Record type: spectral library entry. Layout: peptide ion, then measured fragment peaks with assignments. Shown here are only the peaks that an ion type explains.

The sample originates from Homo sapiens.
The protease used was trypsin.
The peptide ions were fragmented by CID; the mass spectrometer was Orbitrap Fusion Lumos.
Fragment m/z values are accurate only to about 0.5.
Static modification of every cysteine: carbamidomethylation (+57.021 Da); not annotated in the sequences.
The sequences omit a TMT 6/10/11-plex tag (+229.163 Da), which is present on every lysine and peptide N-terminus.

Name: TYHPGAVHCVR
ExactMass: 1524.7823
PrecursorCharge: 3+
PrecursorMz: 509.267
peak_list:
  - [316.2, 27, "b3²⁺"]
  - [371.1, 33, "y6²⁺"]
  - [393.2, 54, "b5²⁺"]
  - [428.7, 70, "b6²⁺"]
  - [434.1, 40, "y3"]
  - [435.2, 13, "y3 iso1"]
  - [448.3, 999, "y8²⁺"]
  - [478.4, 107, "b7²⁺"]
  - [494.4, 109, "b2"]
  - [503.2, 87, "prec-H2O³⁺"]
  - [571.2, 136, "y4"]
  - [572.1, 26, "y4 iso1"]
  - [603.3, 72, "a3"]
  - [631.3, 529, "b3"]
  - [632.3, 63, "b3 iso1"]
  - [670.2, 47, "y5"]
  - [671.4, 22, "y5 iso1"]
  - [798.4, 48, "y7"]
  - [799.3, 23, "y7 iso1"]
  - [895.4, 35, "y8"]
Posterior probability: 0.99

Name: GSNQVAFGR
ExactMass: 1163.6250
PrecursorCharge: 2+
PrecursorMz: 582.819
peak_list:
  - [175.1, 50, "y1"]
  - [215.1, 78, "y2-NH3"]
  - [232.2, 39, "y2"]
  - [287.2, 64, "b1"]
  - [346.3, 50, "a2"]
  - [362.2, 213, "y3-NH3"]
  - [374.2, 59, "b2"]
  - [433.2, 108, "y4-NH3"]
  - [450.2, 137, "y4"]
  - [451.3, 24, "y4 iso1"]
  - [460.2, 43, "a3"]
  - [488.2, 109, "b3"]
  - [549.3, 113, "y5"]
  - [550.2, 49, "y5 iso1"]
  - [574.0, 999, "prec-H2O²⁺"]
  - [616.3, 457, "b4"]
  - [617.3, 43, "b4 iso1"]
  - [677.3, 73, "y6"]
  - [687.4, 118, "a5"]
  - [715.4, 475, "b5"]
  - [716.3, 50, "b5 iso1"]
  - [758.4, 37, "a6"]
  - [774.4, 48, "y7-NH3"]
  - [786.6, 849, "b6"]
  - [791.3, 94, "y7"]
  - [878.6, 126, "y8"]
  - [933.6, 293, "b7"]
  - [990.6, 280, "b8"]
Posterior probability: 0.99

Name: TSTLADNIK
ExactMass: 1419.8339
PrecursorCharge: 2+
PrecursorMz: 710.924
peak_list:
  - [303.4, 32, "a1"]
  - [331.3, 96, "b1"]
  - [376.3, 283, "y1"]
  - [377.2, 28, "y1 iso1"]
  - [418.3, 70, "b2"]
  - [489.4, 103, "y2"]
  - [490.4, 21, "y2 iso1"]
  - [491.4, 46, "a3"]
  - [501.3, 45, "b3-H2O"]
  - [519.3, 168, "b3"]
  - [520.3, 18, "b3 iso1"]
  - [586.4, 49, "y3-NH3"]
  - [603.5, 988, "y3"]
  - [604.5, 136, "y3 iso1"]
  - [614.4, 51, "b4-H2O"]
  - [615.4, 12, "b4-H2O iso1"]
  - [632.5, 317, "b4"]
  - [702.1, 446, "prec-H2O²⁺"]
  - [703.4, 130, "b5"]
  - [718.4, 89, "y4"]
  - [719.4, 18, "y4 iso1"]
  - [789.5, 269, "y5"]
  - [800.4, 30, "b6-H2O"]
  - [818.6, 999, "b6"]
  - [902.6, 152, "y6"]
  - [932.6, 170, "b7"]
  - [1003.9, 111, "y7"]
  - [1017.7, 46, "a8"]
  - [1045.6, 166, "b8"]
  - [1090.9, 233, "y8"]
Posterior probability: 0.99